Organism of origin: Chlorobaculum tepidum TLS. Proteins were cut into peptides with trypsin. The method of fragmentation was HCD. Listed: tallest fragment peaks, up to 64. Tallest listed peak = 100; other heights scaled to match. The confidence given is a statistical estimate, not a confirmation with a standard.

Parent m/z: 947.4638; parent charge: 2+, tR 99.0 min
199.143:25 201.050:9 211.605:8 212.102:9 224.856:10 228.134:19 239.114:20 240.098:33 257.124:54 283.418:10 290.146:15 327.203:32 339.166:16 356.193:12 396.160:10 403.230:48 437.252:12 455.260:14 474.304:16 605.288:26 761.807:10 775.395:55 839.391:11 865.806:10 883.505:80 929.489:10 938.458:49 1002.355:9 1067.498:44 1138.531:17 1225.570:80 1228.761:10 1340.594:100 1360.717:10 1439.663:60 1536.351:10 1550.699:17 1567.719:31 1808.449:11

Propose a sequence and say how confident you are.
VVQQVDSAEYGISDIDR
Confidence in the match: 0.99

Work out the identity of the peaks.
y_2 = 290.146; y_3 = 403.230; y_5 = 605.288; y_7 = 775.395; y_8 = 938.458; y_9 = 1067.498; y_10 = 1138.531; y_11 = 1225.570; y_12 = 1340.594; y_13 = 1439.663; y_14 = 1567.719; b_2 = 199.143; b_3 = 327.203; b_4 = 455.260; y_14-NH3 = 1550.699; y_15-H2O^2 = 839.391; b_4-H2O = 437.252; int VQ = 228.134; int QQ = 257.124; int VQQ = 356.193

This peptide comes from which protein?
magnesium chelatase (CT1955, H2VFJ5), residues 1119 to 1135.

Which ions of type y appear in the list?
y2, y3, y5, y7, y8, y9, y10, y11, y12, y13 and y14.